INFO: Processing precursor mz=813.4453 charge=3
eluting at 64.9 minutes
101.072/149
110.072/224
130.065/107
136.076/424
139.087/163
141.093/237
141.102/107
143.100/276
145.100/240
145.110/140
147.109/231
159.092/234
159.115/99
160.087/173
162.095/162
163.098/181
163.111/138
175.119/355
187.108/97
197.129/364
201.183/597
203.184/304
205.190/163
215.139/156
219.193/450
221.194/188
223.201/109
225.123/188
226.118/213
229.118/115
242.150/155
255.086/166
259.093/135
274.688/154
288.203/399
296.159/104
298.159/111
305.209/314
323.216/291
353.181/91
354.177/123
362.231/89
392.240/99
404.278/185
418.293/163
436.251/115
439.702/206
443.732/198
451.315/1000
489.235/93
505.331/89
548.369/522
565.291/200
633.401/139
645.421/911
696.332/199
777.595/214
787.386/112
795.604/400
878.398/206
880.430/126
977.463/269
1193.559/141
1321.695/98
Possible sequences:
1. (itraq8)-PSDNC(cam)VFSVELQLPPK(itraq8)	0.70
Measured neutral mass: 2437.314 Da
Marked peaks:
imm. Q	101.072
y2++	274.688
tag ion	305.209
y3++	323.216
int QLPP	436.251
y1	451.315
y2	548.369
y3	645.421
b5	878.398
b6	977.463
b8-H2O	1193.559

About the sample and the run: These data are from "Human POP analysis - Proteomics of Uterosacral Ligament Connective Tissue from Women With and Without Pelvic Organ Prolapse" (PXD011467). The sample comes from Homo sapiens. Peptides were produced with trypsin as the protease. Acquired on Q Exactive.